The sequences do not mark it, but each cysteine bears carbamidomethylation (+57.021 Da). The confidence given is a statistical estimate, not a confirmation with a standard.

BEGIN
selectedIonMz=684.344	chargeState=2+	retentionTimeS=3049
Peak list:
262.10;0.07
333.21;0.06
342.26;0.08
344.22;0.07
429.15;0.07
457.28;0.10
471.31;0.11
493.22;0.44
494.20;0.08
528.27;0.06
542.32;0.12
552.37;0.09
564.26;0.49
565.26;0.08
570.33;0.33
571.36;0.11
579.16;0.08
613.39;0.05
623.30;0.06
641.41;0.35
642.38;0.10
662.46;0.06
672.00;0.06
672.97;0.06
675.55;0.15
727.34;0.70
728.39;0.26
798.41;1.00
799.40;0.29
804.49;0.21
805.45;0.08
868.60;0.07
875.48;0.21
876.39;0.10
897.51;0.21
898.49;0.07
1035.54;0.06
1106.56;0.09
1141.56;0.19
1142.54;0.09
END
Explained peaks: 262.10 y2, 333.21 y3, 342.26 b3, 471.31 b4, 493.22 y4, 494.20 y4 13C, 542.32 a5, 552.37 b5-H2O, 564.26 y5, 565.26 y5 13C, 570.33 b5, 571.36 b5 13C, 613.39 a6, 623.30 b6-H2O, 641.41 b6, 642.38 b6 13C, 675.55 precursor-H2O²⁺, 727.34 y6, 728.39 y6 13C, 798.41 y7, 799.40 y7 13C, 804.49 b7, 805.45 b7 13C, 875.48 b8, 876.39 b8 13C, 897.51 y8, 898.49 y8 13C, 1035.54 b9, 1106.56 b10, 1141.56 y10, 1142.54 y10 13C
Matches:
1) LLDEVAYACASR - 99%
Intensity explained: 91%; Backbone bonds with an ion: 9 of 11; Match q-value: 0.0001; Observed mass: 1366.673 Da; Stretches of unproven order: S11-R12

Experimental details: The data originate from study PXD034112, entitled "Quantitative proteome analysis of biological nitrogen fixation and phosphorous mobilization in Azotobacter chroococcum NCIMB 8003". Label-free quantitative proteomics of the free-living diazotroph Azotobacter chroococcum grown under nitrogen-fixing (diazotrophic) and/or phosphorus-mobilizing conditions. Cells were sampled at matched growth and consumption rates to compare proteome changes between conditions. The dataset was later reanalysed to test how statistical methods affect functional enrichment. The proteins had been digested by trypsin. Fragment spectra were generated by CID and measured on Orbitrap Fusion. Fragment tolerance: 0.5 m/z.